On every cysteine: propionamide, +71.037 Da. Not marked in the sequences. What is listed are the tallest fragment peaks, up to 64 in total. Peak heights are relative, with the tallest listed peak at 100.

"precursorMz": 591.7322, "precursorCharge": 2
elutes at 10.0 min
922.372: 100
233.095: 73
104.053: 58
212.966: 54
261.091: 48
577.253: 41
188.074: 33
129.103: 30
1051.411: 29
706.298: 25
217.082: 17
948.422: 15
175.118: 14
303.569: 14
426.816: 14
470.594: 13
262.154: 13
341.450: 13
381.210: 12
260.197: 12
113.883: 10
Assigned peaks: 104.053 -> M immonium | 175.118 -> y(1) | 217.082 -> internal ES | 233.095 -> a(2) | 261.091 -> b(2) | 262.154 -> y(2) | 577.253 -> y(5) | 706.298 -> y(6) | 922.372 -> y(8) | 1051.411 -> y(9)
Assignment: MESEEGEESR
ID confidence: 99%
Mods: none
Molecular formula: C44H71N13O23S
Intensity explained: 65%
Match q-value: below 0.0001

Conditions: The analysed material came from Bos taurus. Experimental condition: strain: German Holstein; material: kidney cortex and medulla; medium: total mixed ration, 15% crude protein. Digested with trypsin. The peptides were measured on Q Exactive HF.